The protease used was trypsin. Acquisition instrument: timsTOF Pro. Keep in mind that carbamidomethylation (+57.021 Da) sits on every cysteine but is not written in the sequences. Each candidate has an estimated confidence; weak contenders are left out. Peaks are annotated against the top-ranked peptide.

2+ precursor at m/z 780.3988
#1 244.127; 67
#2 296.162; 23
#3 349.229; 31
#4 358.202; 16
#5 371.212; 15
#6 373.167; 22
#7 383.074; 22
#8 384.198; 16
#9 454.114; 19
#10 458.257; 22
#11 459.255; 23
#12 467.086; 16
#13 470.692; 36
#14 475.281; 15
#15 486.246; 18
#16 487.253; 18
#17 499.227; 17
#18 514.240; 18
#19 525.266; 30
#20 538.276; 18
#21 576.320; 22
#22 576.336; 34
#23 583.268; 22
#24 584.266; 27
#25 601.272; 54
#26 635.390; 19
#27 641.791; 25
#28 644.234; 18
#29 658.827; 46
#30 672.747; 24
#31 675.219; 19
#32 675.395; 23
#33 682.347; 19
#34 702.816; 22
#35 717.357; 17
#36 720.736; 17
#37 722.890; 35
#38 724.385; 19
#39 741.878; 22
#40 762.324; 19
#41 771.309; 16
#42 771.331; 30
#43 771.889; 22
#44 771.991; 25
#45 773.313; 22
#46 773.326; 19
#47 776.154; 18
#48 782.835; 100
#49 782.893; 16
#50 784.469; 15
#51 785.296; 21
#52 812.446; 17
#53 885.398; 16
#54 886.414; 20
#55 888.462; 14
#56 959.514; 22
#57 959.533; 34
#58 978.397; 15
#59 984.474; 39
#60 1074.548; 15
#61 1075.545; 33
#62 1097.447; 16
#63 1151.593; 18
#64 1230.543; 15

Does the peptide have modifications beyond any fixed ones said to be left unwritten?
Negative.

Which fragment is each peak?
y4 = 475.281 | y5 = 576.336 | y6 = 675.395 | y7 = 812.446 | y8 = 959.533 | y9 = 1074.548 | y11^2 = 658.827 | y12^2 = 722.890 | b2 = 244.127 | b3 = 373.167 | b4 = 486.246 | b5 = 601.272 | b7 = 885.398 | b8 = 984.474 | y4-17 = 458.257 | b5-18 = 583.268 | b5-17 = 584.266 | b11-18^2 = 641.791 | prec-17^2 = 771.889 | internal FHV = 384.198 | internal DFHV = 499.227

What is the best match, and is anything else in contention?
DKEIDFHVTQSLK (prob. 99%)

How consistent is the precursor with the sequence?
The calculated m/z equals 780.4068; accordingly, the error equals -10.3 ppm.

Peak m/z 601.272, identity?
m/z 601.272 is labelled b5, which refers to the first 5 residues (DKEID), charge 1+.